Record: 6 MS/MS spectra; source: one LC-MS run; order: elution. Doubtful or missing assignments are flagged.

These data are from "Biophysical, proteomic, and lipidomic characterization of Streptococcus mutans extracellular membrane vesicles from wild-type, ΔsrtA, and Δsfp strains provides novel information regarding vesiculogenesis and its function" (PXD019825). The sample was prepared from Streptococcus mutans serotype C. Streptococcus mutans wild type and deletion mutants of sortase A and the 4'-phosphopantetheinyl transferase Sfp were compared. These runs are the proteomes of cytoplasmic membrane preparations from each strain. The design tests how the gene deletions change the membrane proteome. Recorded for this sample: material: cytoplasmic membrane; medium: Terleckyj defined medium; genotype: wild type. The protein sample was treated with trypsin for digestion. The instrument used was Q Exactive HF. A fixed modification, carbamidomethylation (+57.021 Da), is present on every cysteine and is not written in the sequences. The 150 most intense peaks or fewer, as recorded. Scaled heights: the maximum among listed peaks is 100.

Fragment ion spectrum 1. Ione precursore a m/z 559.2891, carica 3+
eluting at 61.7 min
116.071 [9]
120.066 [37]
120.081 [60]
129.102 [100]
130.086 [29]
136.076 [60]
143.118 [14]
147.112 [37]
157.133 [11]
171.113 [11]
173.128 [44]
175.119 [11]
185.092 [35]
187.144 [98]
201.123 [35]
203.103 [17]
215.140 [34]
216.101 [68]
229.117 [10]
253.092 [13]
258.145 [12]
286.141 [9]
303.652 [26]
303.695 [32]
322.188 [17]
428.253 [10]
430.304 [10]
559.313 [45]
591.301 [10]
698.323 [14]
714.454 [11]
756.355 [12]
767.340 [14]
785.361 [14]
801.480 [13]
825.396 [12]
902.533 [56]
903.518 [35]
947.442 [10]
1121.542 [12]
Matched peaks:
147.112  y1 +K
591.301  y5
825.396  y7 +YA
201.123  b2 +SL
129.102  y1-H2O
130.086  y1-NH3
173.128  a2
322.188  int(AHL)
136.076  imm(Y)
Top candidate: SLEAHLTVYASEEVK
Certainty: 0.90
Probably mixed in: TLTSGVQGLLK, charge 2, m/z 558.83; its peaks: b2 215.140, y4 430.304, y7 714.454, y8 801.480, y9 902.533

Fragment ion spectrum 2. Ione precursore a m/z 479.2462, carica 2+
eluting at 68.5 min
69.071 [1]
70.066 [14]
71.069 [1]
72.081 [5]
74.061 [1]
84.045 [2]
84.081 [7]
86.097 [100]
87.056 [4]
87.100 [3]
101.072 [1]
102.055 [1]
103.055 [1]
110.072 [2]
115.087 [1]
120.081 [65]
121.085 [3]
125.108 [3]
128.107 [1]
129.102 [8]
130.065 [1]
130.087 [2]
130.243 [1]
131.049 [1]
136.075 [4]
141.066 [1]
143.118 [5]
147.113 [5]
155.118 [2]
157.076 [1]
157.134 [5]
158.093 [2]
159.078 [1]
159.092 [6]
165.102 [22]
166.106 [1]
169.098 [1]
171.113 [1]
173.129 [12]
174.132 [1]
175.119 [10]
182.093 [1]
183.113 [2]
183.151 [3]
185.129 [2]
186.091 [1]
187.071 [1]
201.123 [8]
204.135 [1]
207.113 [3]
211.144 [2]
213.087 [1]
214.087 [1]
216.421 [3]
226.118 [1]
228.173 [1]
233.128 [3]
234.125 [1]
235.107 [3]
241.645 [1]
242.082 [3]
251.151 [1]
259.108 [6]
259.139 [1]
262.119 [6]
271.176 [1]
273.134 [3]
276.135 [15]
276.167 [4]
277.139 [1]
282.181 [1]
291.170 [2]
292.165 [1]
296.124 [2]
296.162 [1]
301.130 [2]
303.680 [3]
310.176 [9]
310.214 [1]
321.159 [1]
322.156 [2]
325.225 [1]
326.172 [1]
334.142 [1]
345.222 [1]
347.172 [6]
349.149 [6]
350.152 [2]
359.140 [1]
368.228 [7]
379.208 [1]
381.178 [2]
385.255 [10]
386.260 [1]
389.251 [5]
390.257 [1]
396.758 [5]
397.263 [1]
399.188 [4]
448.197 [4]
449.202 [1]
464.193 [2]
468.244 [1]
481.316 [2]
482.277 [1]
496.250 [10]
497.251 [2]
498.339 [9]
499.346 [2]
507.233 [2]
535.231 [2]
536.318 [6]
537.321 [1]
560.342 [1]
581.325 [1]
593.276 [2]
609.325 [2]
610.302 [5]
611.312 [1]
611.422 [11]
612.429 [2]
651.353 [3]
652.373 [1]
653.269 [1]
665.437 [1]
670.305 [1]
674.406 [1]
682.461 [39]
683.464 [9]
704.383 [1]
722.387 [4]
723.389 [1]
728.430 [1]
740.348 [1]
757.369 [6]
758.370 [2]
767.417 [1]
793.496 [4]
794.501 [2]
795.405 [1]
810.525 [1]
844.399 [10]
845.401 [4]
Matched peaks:
147.113  y1 +K
310.176  y2 +Y
496.250  y3 +W
610.302  y4 +N
757.369  y5 +F
844.399  y6 +S
201.123  b2 +LS
129.102  y1-H2O
130.087  y1-NH3
292.165  y2-H2O
593.276  y4-NH3
740.348  y5-NH3
183.113  b2-H2O
173.129  a2
207.113  int(SF-CO)
234.125  int(FN-CO)
235.107  int(SF)
262.119  int(FN)
273.134  int(NW-CO)
301.130  int(NW)
322.156  int(WY-CO)
349.149  int(SFN)
350.152  int(WY)
448.197  int(FNW)
464.193  int(NWY)
535.231  int(SFNW)
84.081  imm(K-NH3)
86.097  imm(L/I)
87.056  imm(N)
120.081  imm(F)
136.075  imm(Y)
159.092  imm(W)
87.100  imm(L/I)+i
121.085  imm(F)+i
174.132  a2+i
449.202  int(FNW)+i
497.251  y3+i
758.370  y5+i
845.401  y6+i
Top candidate: LSFNWYK
Certainty: 0.99
Probably mixed in: FQAILPLR, charge 2, m/z 479.30; its peaks: y1 175.119, b2 276.135, b3 347.172, y3 385.255, y4 498.339, y5 611.422, y6 682.461, y7 810.525

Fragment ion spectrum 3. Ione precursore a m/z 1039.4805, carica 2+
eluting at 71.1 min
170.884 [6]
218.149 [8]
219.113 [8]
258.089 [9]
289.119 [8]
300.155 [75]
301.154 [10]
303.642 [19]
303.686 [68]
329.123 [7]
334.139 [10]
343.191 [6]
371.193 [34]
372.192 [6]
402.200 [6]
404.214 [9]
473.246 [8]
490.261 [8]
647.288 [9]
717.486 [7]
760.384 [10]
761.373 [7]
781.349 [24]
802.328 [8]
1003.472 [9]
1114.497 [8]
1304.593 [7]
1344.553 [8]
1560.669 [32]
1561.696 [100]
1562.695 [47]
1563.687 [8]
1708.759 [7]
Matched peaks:
218.149  y2 +AK
404.214  y4 +AD
647.288  y6 +NE
760.384  y7 +L
1003.472  y9 +NE
300.155  b3 +ADL
371.193  b4 +A
1114.497  y10-NH3
372.192  b4+i
Top candidate: ADLAFPCATQNELNEADAK
Certainty: 0.90

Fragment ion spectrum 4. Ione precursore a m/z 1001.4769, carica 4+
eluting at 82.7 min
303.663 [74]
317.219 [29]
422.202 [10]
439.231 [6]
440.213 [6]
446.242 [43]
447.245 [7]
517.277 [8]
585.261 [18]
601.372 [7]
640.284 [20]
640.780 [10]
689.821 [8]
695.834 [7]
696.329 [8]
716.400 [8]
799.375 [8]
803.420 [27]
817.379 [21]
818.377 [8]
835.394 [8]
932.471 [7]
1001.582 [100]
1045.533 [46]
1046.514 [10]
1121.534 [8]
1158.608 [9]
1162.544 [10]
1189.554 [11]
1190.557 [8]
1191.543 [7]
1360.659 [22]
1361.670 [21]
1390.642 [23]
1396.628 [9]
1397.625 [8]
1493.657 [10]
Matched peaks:
317.219  y3 +VAK
601.372  y6 +ANV
716.400  y7 +D
803.420  y8 +S
1045.533  y10 +NQ
1158.608  y11 +L
1360.659  y13 +DS
835.394  b7
439.231  b4-H2O
440.213  b4-NH3
817.379  b7-H2O
1046.514  b20-H2O^2
818.377  b7-H2O+i
1361.670  y13+i
Top candidate: QVQTYSQPPGSSEHQTGLAIDMSTVDSLNQSDANVVAK
Certainty: 0.60

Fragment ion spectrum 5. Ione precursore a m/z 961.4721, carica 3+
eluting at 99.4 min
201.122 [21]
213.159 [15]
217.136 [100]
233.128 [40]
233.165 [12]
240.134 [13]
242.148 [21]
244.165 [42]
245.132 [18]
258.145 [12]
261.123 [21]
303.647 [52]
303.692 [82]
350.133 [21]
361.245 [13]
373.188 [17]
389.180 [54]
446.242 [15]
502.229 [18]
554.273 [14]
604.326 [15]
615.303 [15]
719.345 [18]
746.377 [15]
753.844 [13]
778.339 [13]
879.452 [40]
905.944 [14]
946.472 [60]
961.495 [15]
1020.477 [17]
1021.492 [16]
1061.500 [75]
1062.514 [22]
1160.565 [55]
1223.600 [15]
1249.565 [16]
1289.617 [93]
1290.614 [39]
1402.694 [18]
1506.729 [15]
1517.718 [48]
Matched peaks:
244.165  y2 +PK
778.339  y7
1249.565  y11
1020.477  y18^2
245.132  b2 +MI
373.188  b4 +AG
217.136  a2
Top candidate: MIAGLEDITEGNLYIDDKLM(ox)NDASPK
Certainty: 0.60

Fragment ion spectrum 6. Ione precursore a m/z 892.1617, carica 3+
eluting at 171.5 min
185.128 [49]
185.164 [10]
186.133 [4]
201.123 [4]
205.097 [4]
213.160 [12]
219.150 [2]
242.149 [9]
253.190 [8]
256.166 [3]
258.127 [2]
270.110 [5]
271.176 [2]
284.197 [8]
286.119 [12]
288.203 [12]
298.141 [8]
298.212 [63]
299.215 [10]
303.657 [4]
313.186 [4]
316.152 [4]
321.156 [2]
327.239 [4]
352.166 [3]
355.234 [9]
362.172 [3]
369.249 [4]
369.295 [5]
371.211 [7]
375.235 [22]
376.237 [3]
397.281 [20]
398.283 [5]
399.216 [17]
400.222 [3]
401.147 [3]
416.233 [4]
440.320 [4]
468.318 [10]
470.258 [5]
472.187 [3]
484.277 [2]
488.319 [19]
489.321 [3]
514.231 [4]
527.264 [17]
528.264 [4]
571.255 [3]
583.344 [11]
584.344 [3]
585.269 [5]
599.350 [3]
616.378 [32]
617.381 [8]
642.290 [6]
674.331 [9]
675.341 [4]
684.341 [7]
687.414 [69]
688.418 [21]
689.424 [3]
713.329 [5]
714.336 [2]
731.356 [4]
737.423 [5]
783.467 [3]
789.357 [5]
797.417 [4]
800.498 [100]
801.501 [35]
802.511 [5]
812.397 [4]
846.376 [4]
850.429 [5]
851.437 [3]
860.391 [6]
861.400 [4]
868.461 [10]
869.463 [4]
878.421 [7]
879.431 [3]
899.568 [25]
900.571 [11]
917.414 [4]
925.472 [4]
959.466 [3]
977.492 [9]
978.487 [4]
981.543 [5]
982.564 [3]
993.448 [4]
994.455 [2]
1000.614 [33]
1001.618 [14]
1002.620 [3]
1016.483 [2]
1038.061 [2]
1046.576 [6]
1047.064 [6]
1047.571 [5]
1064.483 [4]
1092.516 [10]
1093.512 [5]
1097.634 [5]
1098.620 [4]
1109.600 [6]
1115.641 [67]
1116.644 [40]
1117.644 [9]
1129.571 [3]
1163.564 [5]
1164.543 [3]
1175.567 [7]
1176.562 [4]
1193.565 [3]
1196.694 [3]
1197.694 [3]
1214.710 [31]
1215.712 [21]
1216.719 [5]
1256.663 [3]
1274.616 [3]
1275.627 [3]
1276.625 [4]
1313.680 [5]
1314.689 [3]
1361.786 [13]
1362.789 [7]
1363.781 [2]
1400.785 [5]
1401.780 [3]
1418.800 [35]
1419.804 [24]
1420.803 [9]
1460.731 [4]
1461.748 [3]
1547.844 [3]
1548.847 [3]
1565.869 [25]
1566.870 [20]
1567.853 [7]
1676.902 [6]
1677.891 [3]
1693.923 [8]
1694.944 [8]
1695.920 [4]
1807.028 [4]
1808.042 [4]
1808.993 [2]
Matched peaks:
288.203  y2 +LR
375.235  y3 +S
488.319  y4 +L
616.378  y5 +Q
687.414  y6 +A
800.498  y7 +L
899.568  y8 +V
1000.614  y9 +T
1115.641  y10 +D
1214.710  y11 +V
1361.786  y12 +F
1418.800  y13 +G
1565.869  y14 +F
1693.923  y15 +Q
185.128  b2 +AI
298.212  b3 +I
397.281  b4 +V
468.318  b5 +A
583.344  b6 +D
737.423  b8 +PG
868.461  b9 +M
981.543  b10 +L
1109.600  b11 +Q
1256.663  b12 +F
1313.680  b13 +G
271.176  y2-NH3
599.350  y5-NH3
783.467  y7-NH3
1097.634  y10-H2O
1098.620  y10-NH3
1196.694  y11-H2O
1400.785  y13-H2O
1547.844  y14-H2O
1676.902  y15-NH3
1038.061  y19-NH3^2
440.320  a5
185.164  int(IV-CO)
201.123  int(TV)
205.097  int(FG)
213.160  int(IV)
242.149  int(LQ)
270.110  int(DPG)
284.197  int(IVA)
298.141  int(VDT-H2O)
313.186  int(LAQ)
316.152  int(VDT)
352.166  int(FGF)
362.172  int(FVD)
400.222  int(AQLS)
401.147  int(DPGM)
527.264  int(PGMLQ)
674.331  int(PGMLQF)
186.133  b2+i
299.215  b3+i
376.237  y3+i
398.283  b4+i
489.321  y4+i
528.264  int(PGMLQ)+i
584.344  b6+i
617.381  y5+i
675.341  int(PGMLQF)+i
688.418  y6+i
689.424  y6+2i
801.501  y7+i
802.511  y7+2i
869.463  b9+i
900.571  y8+i
1001.618  y9+i
1002.620  y9+2i
1116.644  y10+i
1117.644  y10+2i
1197.694  y11-H2O+i
1215.712  y11+i
1216.719  y11+2i
1314.689  b13+i
1362.789  y12+i
1363.781  y12+2i
1401.780  y13-H2O+i
1419.804  y13+i
1420.803  y13+2i
1548.847  y14-H2O+i
1566.870  y14+i
Top candidate: AIIVADPGMLQFGFVDTVLAQLSLR
Certainty: 0.99